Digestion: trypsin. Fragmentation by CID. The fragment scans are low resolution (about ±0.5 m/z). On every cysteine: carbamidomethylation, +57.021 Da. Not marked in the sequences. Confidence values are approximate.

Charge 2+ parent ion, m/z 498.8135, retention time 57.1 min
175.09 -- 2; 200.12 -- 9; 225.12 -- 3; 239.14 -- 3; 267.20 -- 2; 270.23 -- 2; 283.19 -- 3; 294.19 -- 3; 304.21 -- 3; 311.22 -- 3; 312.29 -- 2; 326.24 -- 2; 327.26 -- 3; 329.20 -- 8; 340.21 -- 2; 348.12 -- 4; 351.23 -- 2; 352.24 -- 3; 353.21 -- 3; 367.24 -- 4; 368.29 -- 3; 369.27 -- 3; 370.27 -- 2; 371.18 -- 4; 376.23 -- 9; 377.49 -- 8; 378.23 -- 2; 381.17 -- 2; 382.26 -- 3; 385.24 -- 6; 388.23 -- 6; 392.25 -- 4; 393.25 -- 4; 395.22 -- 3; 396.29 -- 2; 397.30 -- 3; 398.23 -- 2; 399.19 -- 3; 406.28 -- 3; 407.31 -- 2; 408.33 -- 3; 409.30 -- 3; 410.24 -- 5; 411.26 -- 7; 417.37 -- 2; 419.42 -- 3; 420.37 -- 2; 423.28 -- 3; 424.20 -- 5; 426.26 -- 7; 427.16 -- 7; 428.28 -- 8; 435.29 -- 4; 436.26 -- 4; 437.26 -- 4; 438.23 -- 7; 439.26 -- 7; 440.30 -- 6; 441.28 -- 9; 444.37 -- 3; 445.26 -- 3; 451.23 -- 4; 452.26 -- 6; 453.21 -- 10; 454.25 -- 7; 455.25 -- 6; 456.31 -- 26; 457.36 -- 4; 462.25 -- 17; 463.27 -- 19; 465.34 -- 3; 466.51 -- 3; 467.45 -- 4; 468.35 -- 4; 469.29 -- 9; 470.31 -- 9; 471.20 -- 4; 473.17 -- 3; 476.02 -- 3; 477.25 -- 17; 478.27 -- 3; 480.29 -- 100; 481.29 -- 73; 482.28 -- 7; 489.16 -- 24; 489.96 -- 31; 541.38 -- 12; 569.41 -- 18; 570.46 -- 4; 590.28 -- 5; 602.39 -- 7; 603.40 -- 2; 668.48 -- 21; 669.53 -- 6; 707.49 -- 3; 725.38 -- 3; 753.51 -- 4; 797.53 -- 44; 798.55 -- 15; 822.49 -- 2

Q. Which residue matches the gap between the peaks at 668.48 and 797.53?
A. Observed 129.05, residue mass 129.04, matched to glutamate (E).

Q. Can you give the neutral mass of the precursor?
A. First m/z − 1.00728, then × 2: 995.612 Da.

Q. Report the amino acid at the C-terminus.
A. Arginine [R].

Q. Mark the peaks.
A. y1+ +R at 175.09; y4+ +PAI at 456.31; y5+ +L at 569.41; y6+ +V at 668.48; y7+ +E at 797.53; y8++ +K at 463.27; b2+ +AK at 200.12; b3+ +E at 329.20; b4+ +V at 428.28; b5+ +L at 541.38; b8+ +PAI at 822.49; y2-H2O+ at 270.23; b3-H2O+ at 311.22; b4-H2O+ at 410.24; b4-NH3+ at 411.26; precursor-H2O++ at 489.96; y4+ 13C at 457.36; y5+ 13C at 570.46; y6+ 13C at 669.53; y7+ 13C at 798.55

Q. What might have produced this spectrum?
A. AKEVLPAIR, near certain, 98%

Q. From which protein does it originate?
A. Sulfhydryl oxidase 1 (QSOX1, O00391), residues 432 to 440.

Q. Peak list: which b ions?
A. b2, b3, b4, b5 and b8.

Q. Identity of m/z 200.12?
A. mz=200.12; ion=b2+; description=the first 2 residues (AK), charge 1+

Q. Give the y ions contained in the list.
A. y1, y4, y5, y6, y7 and y8.